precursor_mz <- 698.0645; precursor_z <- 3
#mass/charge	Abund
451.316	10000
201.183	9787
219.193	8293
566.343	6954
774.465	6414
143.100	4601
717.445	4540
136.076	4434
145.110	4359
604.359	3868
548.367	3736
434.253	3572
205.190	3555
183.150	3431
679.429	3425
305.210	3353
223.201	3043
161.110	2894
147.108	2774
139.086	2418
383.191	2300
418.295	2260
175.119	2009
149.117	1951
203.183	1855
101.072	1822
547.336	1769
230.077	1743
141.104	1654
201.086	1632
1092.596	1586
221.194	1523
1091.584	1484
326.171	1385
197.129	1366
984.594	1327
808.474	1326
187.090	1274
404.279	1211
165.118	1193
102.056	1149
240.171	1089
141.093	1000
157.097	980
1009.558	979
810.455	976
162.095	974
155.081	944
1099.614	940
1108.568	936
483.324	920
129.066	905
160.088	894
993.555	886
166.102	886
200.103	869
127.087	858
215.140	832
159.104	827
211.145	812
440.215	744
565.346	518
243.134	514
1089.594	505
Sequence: (+304.21)-ELGLGPIDGGAQ(+0.98)IDK(+304.21), high, 98%
PTMs: an iTRAQ 8-plex tag on the N-terminus, deamidation on Q12 and an iTRAQ 8-plex tag on K15 | Chemical formula: C78[13C]14H154N22[15N]2O30 | Precursor error: +2.1 ppm | Matched intensity: 38% | Bond coverage: 11 of 14 | Source protein: Dihydropyrimidinase like 5b (A0A3Q1EZZ6) | Protein's organism: Acanthochromis polyacanthus | Measured neutral mass: 2091.172 Da
Fragment matches:
- immonium E, 102.056
- internal DGG, 230.077
- whole tag, 305.210
- internal PID, 326.171
- internal GPID, 383.191
- b(1), 434.253
- internal PIDGG, 440.215
- y(1), 451.316
- b(2), 547.336
- y(2), 566.343
- b(3), 604.359
- y(3), 679.429
- b(4), 717.445
- b(5), 774.465
- y(4), 808.474
- b(7), 984.594
- y(7), 993.555
- b(8), 1099.614
- y(8), 1108.568

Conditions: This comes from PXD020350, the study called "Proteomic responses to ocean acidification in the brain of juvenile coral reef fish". In terms of species, the sample is from Acanthochromis polyacanthus. Recorded for this sample: material: whole brain; time: juvenile, 5 weeks old; extract: protein, tryptic peptides, SCX fractionated; mixed channels: control and elevated CO2 (short-term, long-term, inter-generational) for sensitive and tolerant parental phenotypes. Proteolysis was carried out with trypsin. Instrument used: Q Exactive HF.